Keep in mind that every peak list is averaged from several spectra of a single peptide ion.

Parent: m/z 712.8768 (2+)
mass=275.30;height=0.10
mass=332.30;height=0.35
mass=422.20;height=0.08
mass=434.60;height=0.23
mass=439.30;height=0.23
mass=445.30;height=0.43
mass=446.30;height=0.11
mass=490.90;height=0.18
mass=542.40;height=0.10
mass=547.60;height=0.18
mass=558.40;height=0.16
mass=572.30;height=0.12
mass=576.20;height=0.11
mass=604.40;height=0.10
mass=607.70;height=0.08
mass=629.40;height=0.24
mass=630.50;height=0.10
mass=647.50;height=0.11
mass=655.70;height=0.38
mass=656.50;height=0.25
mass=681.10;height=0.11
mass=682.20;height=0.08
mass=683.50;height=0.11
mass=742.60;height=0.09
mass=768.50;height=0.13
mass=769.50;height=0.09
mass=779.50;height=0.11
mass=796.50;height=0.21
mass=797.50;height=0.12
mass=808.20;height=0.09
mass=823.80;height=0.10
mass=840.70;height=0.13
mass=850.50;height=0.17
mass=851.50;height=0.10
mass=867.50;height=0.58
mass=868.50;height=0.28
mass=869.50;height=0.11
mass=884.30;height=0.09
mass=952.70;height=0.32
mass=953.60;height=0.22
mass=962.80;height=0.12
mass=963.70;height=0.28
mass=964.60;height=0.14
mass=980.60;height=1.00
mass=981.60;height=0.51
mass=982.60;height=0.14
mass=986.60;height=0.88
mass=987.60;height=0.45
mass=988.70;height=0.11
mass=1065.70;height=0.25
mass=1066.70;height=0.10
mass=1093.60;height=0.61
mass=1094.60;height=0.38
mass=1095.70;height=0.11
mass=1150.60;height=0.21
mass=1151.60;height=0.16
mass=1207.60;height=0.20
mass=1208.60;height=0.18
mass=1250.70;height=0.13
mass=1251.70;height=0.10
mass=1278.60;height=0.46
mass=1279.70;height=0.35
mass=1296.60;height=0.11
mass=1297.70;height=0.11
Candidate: C[+57.0215]MMAILFLIGQK
Certainty: moderate
Assigned peaks:
  275.30 y2
  332.30 y3
  445.30 y4
  446.30 y4 iso1
  558.40 y5
  867.50 b7
  868.50 b7 iso1
  980.60 b8
  981.60 b8 iso1
  1093.60 b9
  1094.60 b9 iso1
  1150.60 b10
  1151.60 b10 iso1
  1278.60 b11
  1279.70 b11 iso1

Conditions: Taxon: Schizosaccharomyces pombe. Precursors were fragmented using CID. MS2 resolution: low (0.5 m/z tolerance).